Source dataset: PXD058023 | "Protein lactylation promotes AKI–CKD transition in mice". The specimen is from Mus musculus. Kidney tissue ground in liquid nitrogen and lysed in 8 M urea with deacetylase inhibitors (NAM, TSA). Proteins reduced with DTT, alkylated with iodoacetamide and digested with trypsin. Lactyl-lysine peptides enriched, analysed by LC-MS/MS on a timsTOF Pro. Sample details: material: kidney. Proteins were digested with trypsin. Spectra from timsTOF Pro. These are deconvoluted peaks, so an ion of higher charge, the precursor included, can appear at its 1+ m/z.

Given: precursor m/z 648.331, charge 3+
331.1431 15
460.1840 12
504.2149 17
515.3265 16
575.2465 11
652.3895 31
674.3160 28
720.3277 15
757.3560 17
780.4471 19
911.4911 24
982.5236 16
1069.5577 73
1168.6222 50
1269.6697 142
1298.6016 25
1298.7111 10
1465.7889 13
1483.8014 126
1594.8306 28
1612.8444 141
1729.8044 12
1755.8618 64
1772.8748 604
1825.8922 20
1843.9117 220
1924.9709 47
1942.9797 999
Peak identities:
y4 515.3265
y5 652.3895
y6 780.4471
y7 911.4911
y8 982.5236
y9 1069.5577
y10 1168.6222
y11 1269.6697
y12 1483.8014
y13 1612.8444
y14 1772.8748
y15 1843.9117
b3 331.1431
b4 460.1840
b5 674.3160
y12-H2O 1465.7889
y13-H2O 1594.8306
y14-NH3 1755.8618
y15-H2O 1825.8922
b6-H2O 757.3560
precursor 1942.9797
int. C[Carbamidomethyl]EK[hydroxyisobutyryl] 504.2149
int. AC[Carbamidomethyl]EK[hydroxyisobutyryl] 575.2465
Putative peptide: VAC[Carbamidomethyl]EK[hydroxyisobutyryl]TVSAMQHVLQR
ID confidence: 0.90
PTMs: carbamidomethylation on C3 and hydroxyisobutyrylation on K5 | Molecular formula: C81H139N25O26S2 | Calculated monoisotopic mass: 1941.9765 Da | Share of listed intensity explained: 96% | Bond coverage: 12 of 15 | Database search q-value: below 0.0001 | Taxon: Mus musculus | Measured neutral mass: 1941.971 Da | Order taken from the database: V13-R16